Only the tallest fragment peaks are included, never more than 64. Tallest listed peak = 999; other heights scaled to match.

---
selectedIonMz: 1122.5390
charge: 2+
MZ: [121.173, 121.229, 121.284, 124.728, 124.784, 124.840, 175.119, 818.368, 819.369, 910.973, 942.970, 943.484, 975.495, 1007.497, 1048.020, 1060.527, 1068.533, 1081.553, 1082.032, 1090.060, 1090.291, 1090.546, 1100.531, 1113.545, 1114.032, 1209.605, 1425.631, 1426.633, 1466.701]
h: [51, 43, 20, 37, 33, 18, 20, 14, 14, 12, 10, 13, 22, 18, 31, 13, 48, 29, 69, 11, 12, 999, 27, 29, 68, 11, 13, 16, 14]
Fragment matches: y1 +R 175.12, y16++ 942.97, y17++ +E 1007.50, b13 1466.70, y11-CH4SO 1209.61, y16-CH4SO++ 910.97, y17-CH4SO++ 975.50, prec-H2O++ 1113.55, prec-NH3++ 1114.03
Sequence: TEELNREVAGHTEQLQM[Oxidation]SR (weak, 60%) / another sequence or form (weak, 40%)
Observed mass: 2243.063 Da

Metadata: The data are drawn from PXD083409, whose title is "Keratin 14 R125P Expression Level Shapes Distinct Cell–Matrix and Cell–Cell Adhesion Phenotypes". The sample was taken from Homo sapiens. The protein sample was treated with trypsin for digestion. Which instrument? Q Exactive HF.